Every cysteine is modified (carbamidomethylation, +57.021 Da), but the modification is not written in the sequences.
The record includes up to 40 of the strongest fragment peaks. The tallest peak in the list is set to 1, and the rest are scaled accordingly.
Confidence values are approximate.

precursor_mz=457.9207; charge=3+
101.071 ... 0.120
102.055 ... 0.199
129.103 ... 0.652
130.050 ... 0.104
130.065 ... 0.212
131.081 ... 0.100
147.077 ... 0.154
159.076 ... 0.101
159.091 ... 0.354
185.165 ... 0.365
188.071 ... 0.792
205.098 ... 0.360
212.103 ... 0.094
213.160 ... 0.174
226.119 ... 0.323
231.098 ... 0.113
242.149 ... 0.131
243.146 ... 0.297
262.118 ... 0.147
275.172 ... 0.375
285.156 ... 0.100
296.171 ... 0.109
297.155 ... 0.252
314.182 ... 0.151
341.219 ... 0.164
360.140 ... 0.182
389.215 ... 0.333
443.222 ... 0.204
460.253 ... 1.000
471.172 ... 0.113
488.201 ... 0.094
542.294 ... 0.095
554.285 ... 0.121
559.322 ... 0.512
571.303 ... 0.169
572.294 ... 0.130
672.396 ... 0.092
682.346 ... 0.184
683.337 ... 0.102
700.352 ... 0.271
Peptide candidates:
1) VLQTEELVANKQ, probability 99%
Mods: none
Explained intensity: 57%
Bonds covered: 8 of 11
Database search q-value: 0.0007
Organism: Homo sapiens
Precursor neutral mass: 1370.740 Da
Cleavage: one end was not made by the enzyme
Stretches of unproven order: V1-L2, T4-E6
Annotation:
101.071 ... 0.120 [imm Q]
102.055 ... 0.199 [imm E]
129.103 ... 0.652 [none]
130.050 ... 0.104 [y1-17]
130.065 ... 0.212 [none]
131.081 ... 0.100 [none]
147.077 ... 0.154 [y1]
159.076 ... 0.101 [none]
159.091 ... 0.354 [none]
185.165 ... 0.365 [a2]
188.071 ... 0.792 [none]
205.098 ... 0.360 [none]
212.103 ... 0.094 [none]
213.160 ... 0.174 [b2]
226.119 ... 0.323 [none]
231.098 ... 0.113 [internal TE]
242.149 ... 0.131 [internal LQ]
243.146 ... 0.297 [internal NK]
262.118 ... 0.147 [none]
275.172 ... 0.375 [y2]
285.156 ... 0.100 [internal VAN]
296.171 ... 0.109 [none]
297.155 ... 0.252 [none]
314.182 ... 0.151 [internal ANK]
341.219 ... 0.164 [b3]
360.140 ... 0.182 [internal TEE]
389.215 ... 0.333 [y3]
443.222 ... 0.204 [y4-17]
460.253 ... 1.000 [y4]
471.172 ... 0.113 [none]
488.201 ... 0.094 [internal QTEE]
542.294 ... 0.095 [y5-17]
554.285 ... 0.121 [b5-17]
559.322 ... 0.512 [y5]
571.303 ... 0.169 [none]
572.294 ... 0.130 [none]
672.396 ... 0.092 [none]
682.346 ... 0.184 [b6-18]
683.337 ... 0.102 [none]
700.352 ... 0.271 [b6]

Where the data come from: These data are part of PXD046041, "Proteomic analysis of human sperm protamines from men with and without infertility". Species sampled: Homo sapiens. The sample: material: sperm; extract: acid-extracted protamines, gel bands of protamine 1 and 2. Digestion enzyme: chymotrypsin. MS/MS acquired on Orbitrap Fusion Lumos.